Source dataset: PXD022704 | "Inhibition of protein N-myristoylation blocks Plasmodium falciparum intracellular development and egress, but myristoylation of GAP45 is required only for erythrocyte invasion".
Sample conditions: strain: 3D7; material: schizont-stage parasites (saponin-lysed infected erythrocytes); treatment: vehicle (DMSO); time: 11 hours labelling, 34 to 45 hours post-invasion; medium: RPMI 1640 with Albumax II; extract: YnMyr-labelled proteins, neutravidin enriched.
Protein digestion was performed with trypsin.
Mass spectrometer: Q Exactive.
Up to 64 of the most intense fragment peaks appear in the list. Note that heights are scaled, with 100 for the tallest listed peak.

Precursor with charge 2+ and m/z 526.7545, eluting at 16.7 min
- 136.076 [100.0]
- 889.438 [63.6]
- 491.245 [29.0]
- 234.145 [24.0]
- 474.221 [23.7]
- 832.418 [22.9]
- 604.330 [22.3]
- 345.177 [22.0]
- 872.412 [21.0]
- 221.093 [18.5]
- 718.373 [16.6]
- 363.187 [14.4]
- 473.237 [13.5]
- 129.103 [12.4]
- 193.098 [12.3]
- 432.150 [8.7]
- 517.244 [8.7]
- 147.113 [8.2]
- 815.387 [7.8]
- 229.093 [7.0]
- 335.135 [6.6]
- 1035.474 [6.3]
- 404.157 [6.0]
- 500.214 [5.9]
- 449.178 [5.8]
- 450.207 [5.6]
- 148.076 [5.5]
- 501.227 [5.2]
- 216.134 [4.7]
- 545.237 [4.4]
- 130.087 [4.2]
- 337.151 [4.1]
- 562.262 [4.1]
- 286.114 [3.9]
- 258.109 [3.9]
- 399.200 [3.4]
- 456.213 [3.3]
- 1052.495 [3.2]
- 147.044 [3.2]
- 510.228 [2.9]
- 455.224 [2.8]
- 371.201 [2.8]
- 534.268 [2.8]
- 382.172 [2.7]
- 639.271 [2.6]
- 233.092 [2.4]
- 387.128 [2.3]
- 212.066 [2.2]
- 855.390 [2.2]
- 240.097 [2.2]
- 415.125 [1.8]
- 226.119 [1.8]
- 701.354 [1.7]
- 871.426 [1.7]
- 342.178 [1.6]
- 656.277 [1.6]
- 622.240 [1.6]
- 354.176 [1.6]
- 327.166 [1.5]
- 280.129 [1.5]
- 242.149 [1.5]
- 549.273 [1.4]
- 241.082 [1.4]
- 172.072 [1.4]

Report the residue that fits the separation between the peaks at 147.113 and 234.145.
The match is serine (S): gap 87.032, residue mass 87.032.

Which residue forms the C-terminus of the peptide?
Lysine (K).

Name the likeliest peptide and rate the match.
YGNNIQESK
Confidence: almost certain

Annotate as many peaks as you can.
- y1-H2O, 129.103
- y1-NH3, 130.087
- immonium Y, 136.076
- y1, 147.113
- internal GN, 172.072
- a2, 193.098
- y2-H2O, 216.134
- b2, 221.093
- internal NN, 229.093
- y2, 234.145
- internal QE-H2O, 240.097
- internal IQ, 242.149
- internal QE, 258.109
- internal GNN, 286.114
- b3, 335.135
- internal NNI, 342.178
- y3-H2O, 345.177
- y3, 363.187
- internal GNNI, 399.200
- b4-NH3, 432.150
- b4, 449.178
- y4-H2O, 473.237
- y4-NH3, 474.221
- y4, 491.245
- a5, 534.268
- b5-NH3, 545.237
- b5, 562.262
- y5, 604.330
- y6-NH3, 701.354
- y6, 718.373
- y7-NH3, 815.387
- y7, 832.418
- y8-H2O, 871.426
- y8-NH3, 872.412
- y8, 889.438
- p, 1052.495

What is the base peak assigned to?
Assignment for m/z 136.076: immonium Y, i.e. the immonium ion of tyrosine.

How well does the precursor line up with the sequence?
A theoretical m/z of 526.7540 puts the error at +1.0 ppm.

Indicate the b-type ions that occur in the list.
b2, b3, b4 and b5.